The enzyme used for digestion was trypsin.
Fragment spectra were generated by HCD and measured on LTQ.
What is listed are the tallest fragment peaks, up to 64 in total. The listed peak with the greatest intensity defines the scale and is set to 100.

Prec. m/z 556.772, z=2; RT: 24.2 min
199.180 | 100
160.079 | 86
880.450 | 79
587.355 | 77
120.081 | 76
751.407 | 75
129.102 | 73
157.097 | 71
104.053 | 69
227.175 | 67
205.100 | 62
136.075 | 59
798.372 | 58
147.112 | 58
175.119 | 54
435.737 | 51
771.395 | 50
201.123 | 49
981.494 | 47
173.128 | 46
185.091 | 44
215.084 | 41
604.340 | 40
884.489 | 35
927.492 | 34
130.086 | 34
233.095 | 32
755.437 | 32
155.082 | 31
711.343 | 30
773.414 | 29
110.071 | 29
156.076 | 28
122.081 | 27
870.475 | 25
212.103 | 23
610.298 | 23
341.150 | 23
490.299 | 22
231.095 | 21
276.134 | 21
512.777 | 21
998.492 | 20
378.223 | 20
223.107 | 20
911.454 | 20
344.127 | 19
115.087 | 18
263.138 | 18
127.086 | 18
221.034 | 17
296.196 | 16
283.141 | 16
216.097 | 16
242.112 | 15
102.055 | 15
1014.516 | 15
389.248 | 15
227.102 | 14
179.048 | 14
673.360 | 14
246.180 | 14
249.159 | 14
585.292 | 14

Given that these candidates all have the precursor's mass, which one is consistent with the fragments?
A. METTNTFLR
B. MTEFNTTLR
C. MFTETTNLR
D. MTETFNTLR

B, sequence MTEFNTTLR.

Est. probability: 99%
Peak assignments: {"175.12": "y1", "389.25": "y3", "490.30": "y4", "604.34": "y5", "751.41": "y6", "880.45": "y7", "981.49": "y8", "233.10": "b2", "215.08": "b2-H2O", "344.13": "b3-H2O", "205.10": "a2", "102.06": "imm. E", "104.05": "imm. M", "120.08": "imm. F"}